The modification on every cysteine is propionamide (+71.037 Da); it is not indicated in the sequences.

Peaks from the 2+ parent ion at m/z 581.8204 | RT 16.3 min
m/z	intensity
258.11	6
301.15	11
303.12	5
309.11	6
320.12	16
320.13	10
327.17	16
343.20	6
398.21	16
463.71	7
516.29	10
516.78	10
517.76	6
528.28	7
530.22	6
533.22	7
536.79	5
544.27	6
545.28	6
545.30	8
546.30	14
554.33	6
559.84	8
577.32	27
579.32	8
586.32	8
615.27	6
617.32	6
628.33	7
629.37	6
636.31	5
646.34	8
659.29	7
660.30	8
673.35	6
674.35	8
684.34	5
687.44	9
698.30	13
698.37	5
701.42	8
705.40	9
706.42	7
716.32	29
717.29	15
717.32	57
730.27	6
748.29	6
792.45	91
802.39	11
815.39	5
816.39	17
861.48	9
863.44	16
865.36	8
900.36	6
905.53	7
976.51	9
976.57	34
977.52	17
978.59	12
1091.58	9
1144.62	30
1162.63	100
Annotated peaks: 577.32 -> y5; 705.40 -> y6 +K; 792.45 -> y7 +S; 905.53 -> y8 +I; 976.57 -> y9 +A; 1091.58 -> y10 +D; 546.30 -> y10++; 258.11 -> b3 +ADA; 586.32 -> b6 +ISK; 673.35 -> b7 +S; 802.39 -> b8 +E; 1162.63 -> p
Shortlist:
#1 ADAISKSELTK (near certain, 99%)
Mods: none
Calculated monoisotopic mass: 1161.6241 Da
Mass error: +1.8 ppm
Backbone bonds with an ion: 8 of 10
Protein: Septin-6 (SEPTIN6, Q14141)
Taxon: Homo sapiens
Neutral mass: 1161.626 Da
Residues whose order the peaks leave open: L9-K11

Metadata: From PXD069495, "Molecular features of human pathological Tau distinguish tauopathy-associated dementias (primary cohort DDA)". The origin of the sample is Homo sapiens. Conditions of this sample: material: cerebral cortex; clinical group: chronic traumatic encephalopathy; extract: sarkosyl-insoluble fraction. The proteins underwent trypsin digestion. Instrument: timsTOF Pro.